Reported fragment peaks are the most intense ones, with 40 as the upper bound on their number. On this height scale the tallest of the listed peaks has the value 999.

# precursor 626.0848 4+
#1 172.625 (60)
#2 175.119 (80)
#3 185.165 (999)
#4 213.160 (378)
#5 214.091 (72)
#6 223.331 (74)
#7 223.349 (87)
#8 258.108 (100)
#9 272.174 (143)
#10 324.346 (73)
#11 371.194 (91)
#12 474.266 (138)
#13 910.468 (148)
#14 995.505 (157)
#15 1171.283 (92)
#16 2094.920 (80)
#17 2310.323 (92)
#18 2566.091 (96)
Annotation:
ion	m/z
a2	185.165
b2	213.160
y18 2+	995.505
y16 2+	910.468
y4	474.266
int AEG	258.108
int AEGL	371.194
y1	175.119
Ranked matches:
1. LVVAEGLIAHGRGEAYDYLIGER: tentative, 60%
Measured neutral mass: 2500.310 Da

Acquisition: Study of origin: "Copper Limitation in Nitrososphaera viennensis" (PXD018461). The sample originates from Nitrososphaera viennensis EN76. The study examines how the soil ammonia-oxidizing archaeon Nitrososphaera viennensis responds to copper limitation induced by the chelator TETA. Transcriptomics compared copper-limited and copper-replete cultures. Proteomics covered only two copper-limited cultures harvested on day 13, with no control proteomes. Experimental condition: strain: EN76; material: cells; treatment: copper limitation (TETA chelator); time: 13 days; extract: TRIzol protein extract. enzyme=trypsin. Acquired on Q Exactive Plus. The peak lists were processed by MaxQuant, which moves fragments of known charge to their 1+ m/z.